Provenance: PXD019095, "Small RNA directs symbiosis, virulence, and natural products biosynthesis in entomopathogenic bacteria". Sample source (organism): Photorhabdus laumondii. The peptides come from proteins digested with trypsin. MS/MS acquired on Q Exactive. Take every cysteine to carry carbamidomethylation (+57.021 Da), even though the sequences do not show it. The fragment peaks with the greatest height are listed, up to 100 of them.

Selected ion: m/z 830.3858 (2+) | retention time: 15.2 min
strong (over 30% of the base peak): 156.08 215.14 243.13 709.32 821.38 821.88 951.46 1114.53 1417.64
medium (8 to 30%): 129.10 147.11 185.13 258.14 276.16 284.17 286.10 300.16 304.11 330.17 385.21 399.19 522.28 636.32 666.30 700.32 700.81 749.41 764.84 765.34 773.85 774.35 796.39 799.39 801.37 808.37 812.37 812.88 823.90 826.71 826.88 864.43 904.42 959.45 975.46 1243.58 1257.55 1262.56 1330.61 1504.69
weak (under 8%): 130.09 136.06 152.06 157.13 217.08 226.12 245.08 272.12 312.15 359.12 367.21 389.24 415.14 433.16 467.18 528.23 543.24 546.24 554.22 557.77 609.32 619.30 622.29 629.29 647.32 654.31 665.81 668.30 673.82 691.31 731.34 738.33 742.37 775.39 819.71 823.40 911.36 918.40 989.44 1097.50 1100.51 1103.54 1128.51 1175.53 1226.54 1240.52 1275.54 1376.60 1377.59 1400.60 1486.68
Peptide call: IESSEYSDLNHTKH, 99%
Source protein: Biofilm formation regulator BssS (bssS, A0A6L9JKN9)
Measured neutral mass: 1658.757 Da
Residues the ladder does not order: none
What each peak is:
156.08 → y1
215.14 → a2
217.08 → int. ES
243.13 → b2
284.17 → y2
286.10 → int. ESS-H2O
304.11 → int. ESS
312.15 → b3-H2O
330.17 → b3
367.21 → y3-H2O
399.19 → b4-H2O
433.16 → int. ESSE
467.18 → int. SSEY
522.28 → y4
528.23 → b5-H2O
546.24 → b5
557.77 → y9^2
619.30 → y5-NH3
622.29 → y10^2
636.32 → y5
665.81 → y11^2
700.32 → y12-H2O^2
700.81 → y12-NH3^2
749.41 → y6
764.84 → y13-H2O^2
765.34 → y13-NH3^2
773.85 → y13^2
774.35 → y13^2 M+1
821.38 → parent-H2O^2
821.88 → parent-NH3^2
864.43 → y7
911.36 → b8
951.46 → y8
1097.50 → y9-NH3
1114.53 → y9
1226.54 → y10-NH3
1243.58 → y10
1257.55 → b11-H2O
1275.54 → b11
1330.61 → y11
1376.60 → b12
1377.59 → b12 M+1
1400.60 → y12-NH3
1417.64 → y12
1486.68 → b13-H2O
1504.69 → b13